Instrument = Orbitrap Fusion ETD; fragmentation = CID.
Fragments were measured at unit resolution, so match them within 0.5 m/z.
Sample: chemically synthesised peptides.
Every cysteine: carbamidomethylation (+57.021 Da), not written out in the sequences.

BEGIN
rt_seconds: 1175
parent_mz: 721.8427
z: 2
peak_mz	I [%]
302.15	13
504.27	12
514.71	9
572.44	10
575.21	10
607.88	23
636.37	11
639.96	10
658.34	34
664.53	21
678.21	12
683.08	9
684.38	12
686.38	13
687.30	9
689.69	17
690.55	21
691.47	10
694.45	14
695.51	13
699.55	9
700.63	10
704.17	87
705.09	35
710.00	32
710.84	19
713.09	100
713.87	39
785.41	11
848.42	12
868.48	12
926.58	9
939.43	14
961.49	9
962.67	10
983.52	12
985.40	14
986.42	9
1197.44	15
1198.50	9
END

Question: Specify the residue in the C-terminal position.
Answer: Lysine [K].

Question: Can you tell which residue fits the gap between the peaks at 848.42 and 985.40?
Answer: The residue mass of histidine (H) is 137.06, which matches the gap of 136.98.

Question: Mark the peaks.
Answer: 504.27 y4+ | 848.42 y8+ | 985.40 y9+ +H | 572.44 y11++ +GT | 607.88 y12++ +A | 664.53 y13++ +L | 939.43 b10+ | 1197.44 b12+ +EE | 713.09 parent-H2O++ | 986.42 y9+ isotope | 1198.50 b12+ isotope

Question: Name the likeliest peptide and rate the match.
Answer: DLAGTHSAADEEVK (confidence 0.99)

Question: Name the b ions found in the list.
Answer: b10 and b12.

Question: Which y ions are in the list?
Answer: y4, y8, y9, y11, y12 and y13.

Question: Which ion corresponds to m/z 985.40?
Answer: Peak at m/z 985.40, assigned y9+: the last 9 residues (HSAADEEVK), charge 1+.